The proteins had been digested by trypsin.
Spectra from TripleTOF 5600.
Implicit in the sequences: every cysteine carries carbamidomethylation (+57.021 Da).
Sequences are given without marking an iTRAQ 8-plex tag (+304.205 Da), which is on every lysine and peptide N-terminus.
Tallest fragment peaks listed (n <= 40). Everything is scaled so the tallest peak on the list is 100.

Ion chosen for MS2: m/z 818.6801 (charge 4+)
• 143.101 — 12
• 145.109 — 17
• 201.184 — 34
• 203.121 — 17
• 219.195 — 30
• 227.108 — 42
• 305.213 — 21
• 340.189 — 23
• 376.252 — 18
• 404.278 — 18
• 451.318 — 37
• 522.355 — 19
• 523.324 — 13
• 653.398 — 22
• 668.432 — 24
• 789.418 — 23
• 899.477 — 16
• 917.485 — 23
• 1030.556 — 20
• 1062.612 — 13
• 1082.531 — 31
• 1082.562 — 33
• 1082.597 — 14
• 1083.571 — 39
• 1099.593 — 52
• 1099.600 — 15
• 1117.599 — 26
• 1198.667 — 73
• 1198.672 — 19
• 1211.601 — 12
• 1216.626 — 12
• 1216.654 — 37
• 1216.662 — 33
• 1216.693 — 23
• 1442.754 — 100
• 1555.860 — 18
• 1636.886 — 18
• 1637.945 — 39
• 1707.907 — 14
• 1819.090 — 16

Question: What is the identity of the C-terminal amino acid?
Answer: It is lysine (K).

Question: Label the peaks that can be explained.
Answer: y1 +K = 451.318 | y2 +A = 522.355 | y3 +M = 653.398 | y7 = 1082.562 | y8 +E = 1211.601 | b1 +A = 376.252 | b2 +F = 523.324 | b4 +HE = 789.418 | b5 +Q = 917.485 | b6 +L = 1030.556 | b7 +S = 1117.599 | b8 +V = 1216.662 | b10 +PE = 1442.754 | b11 +I = 1555.860 | b5-H2O = 899.477 | b7-H2O = 1099.593 | b8-H2O = 1198.667 | int. PEI = 340.189 | intact tag = 305.213 | y7 M+1 = 1083.571

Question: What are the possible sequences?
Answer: AFHEQLSVPEITSAVFEPSNMMAK
Chance of being right: 99%
Alternative assignments: none in contention

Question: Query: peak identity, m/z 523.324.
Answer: m/z 523.324 = b2; the first 2 residues (AF), charge 1+.